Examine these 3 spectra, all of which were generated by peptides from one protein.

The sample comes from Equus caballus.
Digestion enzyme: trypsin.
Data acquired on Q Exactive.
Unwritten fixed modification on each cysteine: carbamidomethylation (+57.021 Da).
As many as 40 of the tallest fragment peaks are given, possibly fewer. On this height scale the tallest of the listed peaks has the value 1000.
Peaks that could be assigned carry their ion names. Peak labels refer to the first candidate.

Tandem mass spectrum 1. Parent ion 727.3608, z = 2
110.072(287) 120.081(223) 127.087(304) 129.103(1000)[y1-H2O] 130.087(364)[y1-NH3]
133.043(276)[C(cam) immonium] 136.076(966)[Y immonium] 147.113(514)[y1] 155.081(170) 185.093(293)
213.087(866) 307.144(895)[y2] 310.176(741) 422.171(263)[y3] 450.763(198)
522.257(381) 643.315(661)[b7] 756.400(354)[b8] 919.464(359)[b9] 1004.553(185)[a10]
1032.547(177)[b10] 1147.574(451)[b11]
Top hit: RGAGSVDLYLDCK [very strong, 99%]

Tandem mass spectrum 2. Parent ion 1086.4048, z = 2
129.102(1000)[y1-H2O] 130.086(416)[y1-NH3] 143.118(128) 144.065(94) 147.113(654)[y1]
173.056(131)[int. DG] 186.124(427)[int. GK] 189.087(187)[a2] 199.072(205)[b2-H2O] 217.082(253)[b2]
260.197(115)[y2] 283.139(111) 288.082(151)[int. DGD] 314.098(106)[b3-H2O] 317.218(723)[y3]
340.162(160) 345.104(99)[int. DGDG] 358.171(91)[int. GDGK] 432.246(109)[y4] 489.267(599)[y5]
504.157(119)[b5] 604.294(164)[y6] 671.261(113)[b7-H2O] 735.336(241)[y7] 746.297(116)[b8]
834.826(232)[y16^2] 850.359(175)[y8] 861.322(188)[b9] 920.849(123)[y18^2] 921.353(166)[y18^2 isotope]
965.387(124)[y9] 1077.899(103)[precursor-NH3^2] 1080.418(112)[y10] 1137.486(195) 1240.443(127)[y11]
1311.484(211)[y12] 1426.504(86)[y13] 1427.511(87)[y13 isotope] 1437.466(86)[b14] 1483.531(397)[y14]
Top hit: DTDGDGKGDACDDDMDGDGIK [very strong, 99%]

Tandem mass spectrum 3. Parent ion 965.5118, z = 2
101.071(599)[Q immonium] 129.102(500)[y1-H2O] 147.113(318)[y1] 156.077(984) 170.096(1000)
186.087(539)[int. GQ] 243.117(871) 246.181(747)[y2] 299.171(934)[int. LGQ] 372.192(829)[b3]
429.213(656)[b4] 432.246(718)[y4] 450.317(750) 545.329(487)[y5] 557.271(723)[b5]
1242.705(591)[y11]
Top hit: (pyro)-QFLGQMTQLNQLLGEVK [very strong, 99%]

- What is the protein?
  Thrombospondin-4 (THBS4, F7E0P3).

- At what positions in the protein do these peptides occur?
  RGAGSVDLYLDCK (136-148), QFLGQMTQLNQLLGEVK (222-238), DTDGDGKGDACDDDMDGDGIK (556-576).

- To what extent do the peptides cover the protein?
  They account for 51 of the protein's 961 residues (5%).